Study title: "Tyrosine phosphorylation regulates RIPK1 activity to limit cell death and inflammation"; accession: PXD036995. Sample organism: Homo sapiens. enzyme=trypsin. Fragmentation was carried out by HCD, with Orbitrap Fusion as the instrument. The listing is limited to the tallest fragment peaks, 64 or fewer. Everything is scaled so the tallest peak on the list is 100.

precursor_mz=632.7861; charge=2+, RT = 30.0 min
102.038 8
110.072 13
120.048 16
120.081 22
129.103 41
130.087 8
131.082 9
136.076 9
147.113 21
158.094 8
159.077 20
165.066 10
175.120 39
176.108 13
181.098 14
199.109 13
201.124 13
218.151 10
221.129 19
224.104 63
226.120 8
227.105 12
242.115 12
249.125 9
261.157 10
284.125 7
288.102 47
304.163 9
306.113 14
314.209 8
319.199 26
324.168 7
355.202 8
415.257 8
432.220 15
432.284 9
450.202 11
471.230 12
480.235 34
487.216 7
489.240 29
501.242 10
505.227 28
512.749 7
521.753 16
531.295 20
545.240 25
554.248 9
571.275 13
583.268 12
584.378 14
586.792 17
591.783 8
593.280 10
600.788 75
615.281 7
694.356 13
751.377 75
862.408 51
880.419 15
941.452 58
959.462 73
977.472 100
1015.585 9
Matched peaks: 131.082 a2, 136.076 imm. Y, 158.094 y1-NH3, 159.077 b2, 175.120 y1, 242.115 b3-CH4SO, 288.102 b3-H2O, 304.163 y2, 306.113 b3, 432.220 y3, 450.202 b5-CH4SO, 471.230 y8-H2O++, 480.235 y8++, 531.295 y4, 545.240 y9-NH3++, 600.788 parent-CH4SO++, 694.356 y5, 751.377 y6, 862.408 y7, 941.452 y8-H2O, 959.462 y8
Ranked matches:
1. SAM[Oxidation]PE[Dehydrated]GYVQER	likely, 80%
2. S[Dehydrated]AM[Oxidation]PEGYVQER	unlikely, 5%
From protein: Green fluorescent protein (GFP, P42212)
Protein's organism: Aequorea victoria
Neutral mass: 1263.558 Da